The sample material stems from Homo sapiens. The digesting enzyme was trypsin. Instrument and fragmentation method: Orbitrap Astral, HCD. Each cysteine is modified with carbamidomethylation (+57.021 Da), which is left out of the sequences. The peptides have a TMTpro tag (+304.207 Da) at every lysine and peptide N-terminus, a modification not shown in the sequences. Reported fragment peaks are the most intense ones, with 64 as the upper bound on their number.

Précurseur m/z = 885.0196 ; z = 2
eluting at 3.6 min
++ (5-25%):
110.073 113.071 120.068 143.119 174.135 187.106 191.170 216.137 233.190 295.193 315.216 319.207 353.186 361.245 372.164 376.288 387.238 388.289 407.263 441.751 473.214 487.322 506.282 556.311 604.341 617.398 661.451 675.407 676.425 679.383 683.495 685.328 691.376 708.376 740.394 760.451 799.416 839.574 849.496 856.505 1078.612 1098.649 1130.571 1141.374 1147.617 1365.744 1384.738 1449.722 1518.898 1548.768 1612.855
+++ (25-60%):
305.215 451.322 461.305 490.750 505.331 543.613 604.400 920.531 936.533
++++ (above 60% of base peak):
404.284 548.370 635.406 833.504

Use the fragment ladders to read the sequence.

With m/z 885.0196 and charge 2+, the precursor has a neutral mass of 1768.025 Da.

From the C-terminus, the y series, with water plus one proton (19.018) as its origin:
y1 451.322: +432.304 = K(+304.21)
y2 548.370: +97.048 = P
y3 635.406: +87.036 = S
y5 833.504: +198.098 = possibly P + T (order not shown)
y6 920.531: +87.027 = S
y8 1078.612: +158.081 = possibly A + S, or G + T (order not shown)
y(n) 1365.744: +287.132 = possibly M + R, or T + W (order not shown)
Difference between MH+ and the last y ion: 403.29 = V with the terminal +304.21

b series | from N-terminus | start H+ (1.007):
b1 404.284: +403.277 = V with the terminal +304.21
b2 505.331: +101.047 = T
b3 604.400: +99.069 = V
b(n) 849.496: +245.096 = possibly M + N (order not shown)
b(n) 936.533: +87.037 = S

The complement of y 1078.612 lies 87.03 from b 604.400: S

What the steps support is VTVS<158.081>S<198.098>SPK; they leave the rest open.

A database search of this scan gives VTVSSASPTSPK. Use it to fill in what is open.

The gap of 158.081 is SA, calculated 158.069.
The gap of 198.098 is PT, calculated 198.100.
Its calculated mass is 1768.023 Da, and the precursor gives 1768.025.

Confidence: 99%
Fragment ions: 187.106 internal-VS, 305.215 intact tag, 376.288 a1+, 404.284 b1+, 451.322 y1+, 487.322 b2-H2O+, 505.331 b2+, 548.370 y2+, 604.400 b3+, 617.398 y3-H2O+, 635.406 y3+, 760.451 b5-H2O+, 833.504 y5+, 849.496 b6+, 920.531 y6+, 936.533 b7+, 1078.612 y8+, 1147.617 y9-H2O+, 1365.744 y11+